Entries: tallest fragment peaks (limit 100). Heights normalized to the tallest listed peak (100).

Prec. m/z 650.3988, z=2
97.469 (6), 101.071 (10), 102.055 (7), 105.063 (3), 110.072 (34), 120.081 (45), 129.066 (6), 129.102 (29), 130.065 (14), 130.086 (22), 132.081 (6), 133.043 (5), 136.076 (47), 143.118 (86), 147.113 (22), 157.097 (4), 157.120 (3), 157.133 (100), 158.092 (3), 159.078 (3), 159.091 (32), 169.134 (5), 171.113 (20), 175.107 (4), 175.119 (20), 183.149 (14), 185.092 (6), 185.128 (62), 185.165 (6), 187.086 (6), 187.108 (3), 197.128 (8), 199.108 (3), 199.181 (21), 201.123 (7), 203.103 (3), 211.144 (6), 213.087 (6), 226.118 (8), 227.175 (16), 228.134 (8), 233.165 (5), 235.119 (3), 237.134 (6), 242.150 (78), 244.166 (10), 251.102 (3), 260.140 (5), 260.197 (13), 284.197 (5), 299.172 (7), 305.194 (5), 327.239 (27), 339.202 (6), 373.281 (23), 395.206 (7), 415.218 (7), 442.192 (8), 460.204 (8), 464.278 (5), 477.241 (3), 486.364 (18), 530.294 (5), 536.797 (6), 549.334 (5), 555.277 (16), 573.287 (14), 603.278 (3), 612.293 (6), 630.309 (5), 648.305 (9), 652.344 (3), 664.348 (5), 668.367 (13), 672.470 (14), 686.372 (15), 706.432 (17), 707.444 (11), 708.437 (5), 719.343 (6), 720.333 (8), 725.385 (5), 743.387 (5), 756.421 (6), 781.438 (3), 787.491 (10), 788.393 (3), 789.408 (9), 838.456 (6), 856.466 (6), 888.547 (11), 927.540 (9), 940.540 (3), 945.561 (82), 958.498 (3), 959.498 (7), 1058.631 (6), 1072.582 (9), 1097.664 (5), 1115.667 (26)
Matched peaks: 157.133 [a2] | 945.561 [y9] | 242.150 [b3] | 185.128 [b2] | 129.102 [y1-H2O] | 1115.667 [y11] | 373.281 [y3] | 147.113 [y1] | 130.086 [y1-NH3] | 486.364 [y4] | 672.470 [y6] | 260.197 [y2] | 888.547 [y8] | 787.491 [y7] | 228.134 [GIG internal] | 415.218 [DSVI internal] | 284.197 [LGI internal] | 464.278 [y9-H2O^2] | 549.334 [y11-H2O^2] | 1097.664 [y11-H2O]
Leading candidate: ALGIGTDSVILIK, 99%
Mods: none; Molecular formula: C59H106N14O18; Share of listed intensity explained: 40%; Bond coverage: 10 of 12; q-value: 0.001; Source protein: Glutamate decarboxylase 2 (Gad2, P48320); Neutral mass: 1298.783 Da; Order not fixed by the main ion series: A1-L2, S8-V9

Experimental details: Sample species: Mus musculus. Experimental condition: genotype: wild type. Enzymatic digestion was performed using trypsin. These are HCD spectra acquired on Q Exactive Plus.